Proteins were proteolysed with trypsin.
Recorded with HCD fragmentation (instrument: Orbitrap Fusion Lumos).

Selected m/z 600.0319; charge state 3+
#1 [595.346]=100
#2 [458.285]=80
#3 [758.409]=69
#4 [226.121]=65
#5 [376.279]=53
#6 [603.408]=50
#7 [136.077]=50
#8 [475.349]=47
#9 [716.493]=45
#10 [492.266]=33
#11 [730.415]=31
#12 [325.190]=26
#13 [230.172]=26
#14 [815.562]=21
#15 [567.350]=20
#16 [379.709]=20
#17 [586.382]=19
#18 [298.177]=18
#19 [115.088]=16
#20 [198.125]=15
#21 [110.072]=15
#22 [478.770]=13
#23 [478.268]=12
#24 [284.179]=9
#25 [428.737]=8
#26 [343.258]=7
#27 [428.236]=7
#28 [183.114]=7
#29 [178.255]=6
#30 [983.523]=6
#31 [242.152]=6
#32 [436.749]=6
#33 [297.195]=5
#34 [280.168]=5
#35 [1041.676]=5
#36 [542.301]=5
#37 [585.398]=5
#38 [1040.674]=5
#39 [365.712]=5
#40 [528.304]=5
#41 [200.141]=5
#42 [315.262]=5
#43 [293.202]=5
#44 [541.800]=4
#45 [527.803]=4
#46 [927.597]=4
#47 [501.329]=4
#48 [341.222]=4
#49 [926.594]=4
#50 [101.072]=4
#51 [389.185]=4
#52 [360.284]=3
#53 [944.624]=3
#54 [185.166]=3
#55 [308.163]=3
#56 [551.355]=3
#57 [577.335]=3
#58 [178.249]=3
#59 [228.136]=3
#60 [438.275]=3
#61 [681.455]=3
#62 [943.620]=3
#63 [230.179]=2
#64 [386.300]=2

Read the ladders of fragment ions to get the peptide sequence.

Precursor neutral mass is 1797.074 Da (m/z 600.0319, charge state 3+).

The y series is read from the C-terminus and starts from water plus a proton (19.018):
y1 376.279: +357.261 = K(+229.16)
y2 475.349: +99.070 = V
y3 603.408: +128.059 = Q
y4 716.493: +113.085 = L/I
y5 815.562: +99.069 = V
y6 943.620: +128.058 = Q
y7 1040.674: +97.054 = P
Subtract the last y ion from the whole peptide (MH+): 757.41 = unidentified residues

Here is the b series, read from the N-terminus and starting from a proton (1.007):
b1 343.258: +342.251 = L/I with the terminal +229.16
b2 458.285: +115.027 = D
b3 595.346: +137.061 = H
b4 758.409: +163.063 = Y
b6 983.523: +225.114 = a mass that would fit P + Q

With a calculated mass of 1797.055 Da, [TMT6plex]-LDHYPQVIQVK[TMT6plex] is the matched peptide. The steps do not tell L from I, so the letters chosen there are not shown by the ladders.

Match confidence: almost certain
Assignments: 101.072 is Imm-Q, 110.072 is Imm-H, 136.077 is Imm-Y, 198.125 is int(PQ-CO), 200.141 is int(QV-CO), 226.121 is int(PQ), 228.136 is int(QV), 230.172 is whole tag, 242.152 is int(IQ), 298.177 is b3++, 315.262 is a1, 325.190 is int(PQV), 341.222 is int(QVI), 343.258 is b1, 376.279 is y1, 379.709 is b4++, 389.185 is int(YPQ), 428.236 is b5++, 438.275 is int(PQVI), 458.285 is b2, 475.349 is y2, 492.266 is b6++, 541.800 is b7++, 542.301 is b7++ iso1, 567.350 is a3, 577.335 is b3-H2O, 585.398 is y3-H2O, 586.382 is y3-NH3, 595.346 is b3, 603.408 is y3, 716.493 is y4, 730.415 is a4, 758.409 is b4, 815.562 is y5, 926.594 is y6-NH3, 927.597 is y6-NH3 iso1, 943.620 is y6, 983.523 is b6, 1040.674 is y7, 1041.676 is y7 iso1